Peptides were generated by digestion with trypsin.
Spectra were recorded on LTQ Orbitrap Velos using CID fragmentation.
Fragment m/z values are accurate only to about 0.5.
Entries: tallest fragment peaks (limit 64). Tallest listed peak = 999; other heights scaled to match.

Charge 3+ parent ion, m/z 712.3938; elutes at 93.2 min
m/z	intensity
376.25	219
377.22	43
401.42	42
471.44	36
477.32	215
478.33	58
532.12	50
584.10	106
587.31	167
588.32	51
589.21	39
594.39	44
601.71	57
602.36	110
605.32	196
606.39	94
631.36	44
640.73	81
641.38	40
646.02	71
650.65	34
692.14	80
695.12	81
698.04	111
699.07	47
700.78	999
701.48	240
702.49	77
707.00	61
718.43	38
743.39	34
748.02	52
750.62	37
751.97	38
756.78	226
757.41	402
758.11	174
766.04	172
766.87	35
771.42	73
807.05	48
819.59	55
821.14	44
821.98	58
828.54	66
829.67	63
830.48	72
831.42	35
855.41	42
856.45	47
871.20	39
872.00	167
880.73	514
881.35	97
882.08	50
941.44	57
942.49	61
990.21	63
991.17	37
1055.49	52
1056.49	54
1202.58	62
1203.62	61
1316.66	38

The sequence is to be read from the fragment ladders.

The neutral mass is 2134.160 Da for the 3+ precursor at m/z 712.3938.

y series, read from the C-terminus, beginning at water plus a proton (19.018):
y1 376.25: +357.23 = K(+229.16)
y2 477.32: +101.07 = T
y3 605.32: +128.00 = Q
y4 718.43: +113.11 = L/I
y5 819.59: +101.16 = T
Subtract the last y ion from the whole peptide (MH+): 1315.58 = a gap (residues unknown)

Reading from the N-terminal end, the b series starts at a proton (1.007):
b? 828.54: +827.53 = a gap (residues unknown)
b? 941.44: +112.90 = L/I
b? 1055.49: +114.05 = N
b? 1202.58: +147.09 = F
b? 1316.66: +114.08 = N

Combined: <gap 827.53>LNFNTLQTK(tmt). These steps give only the mass of each gap. Each L may be isoleucine.

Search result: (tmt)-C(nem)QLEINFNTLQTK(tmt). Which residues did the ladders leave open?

827.53 Da is (tmt)-C(nem)QLE, whose residues add up to 827.405.
Whole peptide: calculated 2134.150 Da, measured 2134.160.

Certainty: 0.99
Marked peaks: 376.25 is y1, 477.32 is y2, 605.32 is y3, 718.43 is y4, 819.59 is y5, 828.54 is b4, 941.44 is b5, 1055.49 is b6, 1202.58 is b7, 1316.66 is b8, 766.04 is b10++, 880.73 is b12++, 587.31 is y3-H2O, 701.48 is y4-NH3, 700.78 is b9-H2O++, 756.78 is b10-H2O++, 377.22 is y1 isotope, 478.33 is y2 isotope, 606.39 is y3 isotope, 702.49 is y4-NH3 isotope